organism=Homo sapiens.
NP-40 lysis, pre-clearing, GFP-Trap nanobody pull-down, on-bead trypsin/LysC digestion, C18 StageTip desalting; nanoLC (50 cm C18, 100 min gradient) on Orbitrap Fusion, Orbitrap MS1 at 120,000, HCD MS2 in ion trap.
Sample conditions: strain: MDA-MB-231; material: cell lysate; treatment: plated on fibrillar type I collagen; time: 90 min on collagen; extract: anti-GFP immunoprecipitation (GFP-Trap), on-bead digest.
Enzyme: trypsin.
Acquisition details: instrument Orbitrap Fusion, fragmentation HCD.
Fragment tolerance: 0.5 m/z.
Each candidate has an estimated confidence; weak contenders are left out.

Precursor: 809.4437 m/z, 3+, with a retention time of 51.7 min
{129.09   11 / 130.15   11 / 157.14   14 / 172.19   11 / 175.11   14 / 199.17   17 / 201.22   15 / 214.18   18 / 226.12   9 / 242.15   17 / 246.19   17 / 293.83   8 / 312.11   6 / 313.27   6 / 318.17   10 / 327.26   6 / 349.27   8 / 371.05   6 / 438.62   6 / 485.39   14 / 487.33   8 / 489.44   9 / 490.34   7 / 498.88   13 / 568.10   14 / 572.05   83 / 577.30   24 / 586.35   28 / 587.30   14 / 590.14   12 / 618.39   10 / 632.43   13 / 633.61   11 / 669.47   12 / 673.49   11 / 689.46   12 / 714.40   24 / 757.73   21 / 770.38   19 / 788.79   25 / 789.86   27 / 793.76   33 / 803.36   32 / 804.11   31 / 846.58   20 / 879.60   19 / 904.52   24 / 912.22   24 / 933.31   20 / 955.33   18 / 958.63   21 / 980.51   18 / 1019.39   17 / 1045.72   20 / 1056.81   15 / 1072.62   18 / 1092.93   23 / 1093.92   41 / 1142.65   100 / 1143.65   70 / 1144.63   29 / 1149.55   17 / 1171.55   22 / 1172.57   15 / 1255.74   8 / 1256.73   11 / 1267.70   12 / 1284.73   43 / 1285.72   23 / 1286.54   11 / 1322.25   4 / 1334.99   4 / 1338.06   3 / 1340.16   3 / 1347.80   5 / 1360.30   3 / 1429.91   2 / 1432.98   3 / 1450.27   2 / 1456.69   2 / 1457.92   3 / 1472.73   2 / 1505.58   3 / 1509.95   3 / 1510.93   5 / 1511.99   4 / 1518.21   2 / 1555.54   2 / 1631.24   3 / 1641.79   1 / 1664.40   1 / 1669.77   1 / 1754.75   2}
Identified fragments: 175.11 y_1 +R; 246.19 y_2 +A; 487.33 y_4 +IK; 673.49 y_5 +W; 958.63 y_8 +GVE; 1045.72 y_9 +S; 1142.65 y_10 +P; 572.05 y_10^2; 1255.74 y_11 +I; 1092.93 y_21^2; 1149.55 y_22^2 +L; 242.15 b_2 +QL; 1072.62 b_11; 1171.55 b_12 +V; 586.35 b_12^2; 1284.73 b_13 +I; 157.14 y_1-H2O; 312.11 b_3-NH3; 485.39 b_5-H2O; 577.30 b_12-H2O^2; 214.18 a_2; 803.36 precursor-H2O^3; 1143.65 y_10+i; 1172.57 b_12+i; 1285.72 b_13+i
Top candidate: QLSSSGRPTASVIPSGVEWIKAR (very high)
Mods: none | Formula: C106H176N32O33 | Bonds covered: 11 of 22 | Source protein: Sulfide:quinone oxidoreductase, mitochondrial (SQOR, Q9Y6N5) | Organism: Homo sapiens | Observed mass: 2425.309 Da | Stretches of unproven order: S3-S11, G16-E18, I20-K21